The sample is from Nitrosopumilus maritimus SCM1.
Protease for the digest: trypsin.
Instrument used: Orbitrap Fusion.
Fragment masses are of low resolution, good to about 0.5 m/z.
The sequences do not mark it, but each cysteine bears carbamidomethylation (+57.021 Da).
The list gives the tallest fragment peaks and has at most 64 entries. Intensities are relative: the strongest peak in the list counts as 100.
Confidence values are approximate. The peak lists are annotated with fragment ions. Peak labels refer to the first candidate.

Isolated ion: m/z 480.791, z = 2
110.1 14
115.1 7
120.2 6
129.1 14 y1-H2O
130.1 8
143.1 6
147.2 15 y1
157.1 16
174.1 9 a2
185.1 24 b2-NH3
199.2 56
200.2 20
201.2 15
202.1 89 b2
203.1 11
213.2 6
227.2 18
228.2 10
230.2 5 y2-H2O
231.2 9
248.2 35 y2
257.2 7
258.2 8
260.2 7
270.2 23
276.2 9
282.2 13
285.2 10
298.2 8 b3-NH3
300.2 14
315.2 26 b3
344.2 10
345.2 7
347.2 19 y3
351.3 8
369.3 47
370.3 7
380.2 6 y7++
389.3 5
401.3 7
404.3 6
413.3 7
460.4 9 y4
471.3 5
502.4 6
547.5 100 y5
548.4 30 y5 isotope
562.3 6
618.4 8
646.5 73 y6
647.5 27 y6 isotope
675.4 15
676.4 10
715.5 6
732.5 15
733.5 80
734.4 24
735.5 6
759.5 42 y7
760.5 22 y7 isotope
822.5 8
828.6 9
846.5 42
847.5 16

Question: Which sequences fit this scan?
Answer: SNLVSLVTK
Conf.: 0.99

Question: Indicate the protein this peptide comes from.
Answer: Helicase HerA central domain-containing protein (Nmar_1243, A9A1G0), residues 164 to 172.

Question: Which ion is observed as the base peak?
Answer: mz=547.5; ion=y5; description=the last 5 residues (SLVTK), charge 1+

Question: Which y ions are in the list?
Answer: y1, y2, y3, y4, y5, y6 and y7.

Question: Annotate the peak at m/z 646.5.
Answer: Ion: y6. m/z: 646.5. Corresponds to the last 6 residues (VSLVTK), charge 1+.